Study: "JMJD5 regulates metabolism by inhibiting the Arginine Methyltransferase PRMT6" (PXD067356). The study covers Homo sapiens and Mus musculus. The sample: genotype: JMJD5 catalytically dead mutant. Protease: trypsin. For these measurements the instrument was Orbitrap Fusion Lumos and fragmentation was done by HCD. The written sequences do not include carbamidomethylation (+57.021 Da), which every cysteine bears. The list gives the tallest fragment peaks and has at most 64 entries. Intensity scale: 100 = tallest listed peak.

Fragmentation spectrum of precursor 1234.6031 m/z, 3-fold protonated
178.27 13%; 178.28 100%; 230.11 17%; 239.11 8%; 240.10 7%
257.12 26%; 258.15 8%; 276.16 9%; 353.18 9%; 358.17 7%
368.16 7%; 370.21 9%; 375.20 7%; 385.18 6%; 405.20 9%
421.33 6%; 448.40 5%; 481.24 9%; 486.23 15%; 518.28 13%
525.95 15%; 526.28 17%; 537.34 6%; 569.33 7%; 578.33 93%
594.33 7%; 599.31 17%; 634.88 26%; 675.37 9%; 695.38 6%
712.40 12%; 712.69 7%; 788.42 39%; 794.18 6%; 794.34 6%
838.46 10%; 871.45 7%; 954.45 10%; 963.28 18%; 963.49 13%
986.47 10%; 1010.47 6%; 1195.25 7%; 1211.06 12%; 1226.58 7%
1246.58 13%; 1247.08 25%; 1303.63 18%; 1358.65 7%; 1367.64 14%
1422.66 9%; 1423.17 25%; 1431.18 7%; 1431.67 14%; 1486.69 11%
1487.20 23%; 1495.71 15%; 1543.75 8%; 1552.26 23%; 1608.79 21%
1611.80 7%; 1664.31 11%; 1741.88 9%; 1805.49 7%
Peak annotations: -
Likeliest peptide: no confident match